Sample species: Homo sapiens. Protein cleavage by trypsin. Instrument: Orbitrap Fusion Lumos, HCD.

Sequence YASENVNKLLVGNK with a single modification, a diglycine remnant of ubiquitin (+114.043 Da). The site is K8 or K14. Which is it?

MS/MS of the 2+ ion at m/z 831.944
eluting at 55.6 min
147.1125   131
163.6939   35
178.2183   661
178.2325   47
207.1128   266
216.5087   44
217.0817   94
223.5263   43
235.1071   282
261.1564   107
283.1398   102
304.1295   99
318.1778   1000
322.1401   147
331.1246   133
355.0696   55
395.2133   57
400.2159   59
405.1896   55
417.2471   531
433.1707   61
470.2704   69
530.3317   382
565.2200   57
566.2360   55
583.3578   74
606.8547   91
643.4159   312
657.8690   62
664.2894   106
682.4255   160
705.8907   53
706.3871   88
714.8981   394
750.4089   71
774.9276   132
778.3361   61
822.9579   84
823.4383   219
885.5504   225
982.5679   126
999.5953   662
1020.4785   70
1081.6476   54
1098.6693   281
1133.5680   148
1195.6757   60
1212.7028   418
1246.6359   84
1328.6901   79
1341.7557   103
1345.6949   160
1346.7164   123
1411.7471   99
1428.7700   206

Site = K8; peptide = YASENVNK(gg)LLVGNK. Judged by y3 at 318.1778, y4 at 417.2471 and y5 at 530.3317, the fit is to K8 and not to K14.

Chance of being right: 99%
Ion assignments:
147.1125 → y1
207.1128 → a2
217.0817 → int(SE)
235.1071 → b2
261.1564 → y2
304.1295 → b3-18
318.1778 → y3
322.1401 → b3
331.1246 → int(SEN)
400.2159 → y4-17
417.2471 → y4
433.1707 → b4-18
470.2704 → int(NK(gg)L)
530.3317 → y5
565.2200 → b5
583.3578 → int(NK(gg)LL)
606.8547 → y10^2
643.4159 → y6
664.2894 → b6
705.8907 → y12-18^2
706.3871 → y12-17^2
714.8981 → y12^2
750.4089 → y13^2
778.3361 → b7
823.4383 → precursor-17^2
885.5504 → y7
982.5679 → y8-17
999.5953 → y8
1020.4785 → b8
1081.6476 → y9-17
1098.6693 → y9
1133.5680 → b9
1195.6757 → y10-17
1212.7028 → y10
1246.6359 → b10
1328.6901 → b11-17
1341.7557 → y11
1345.6949 → b11
1411.7471 → y12-17
1428.7700 → y12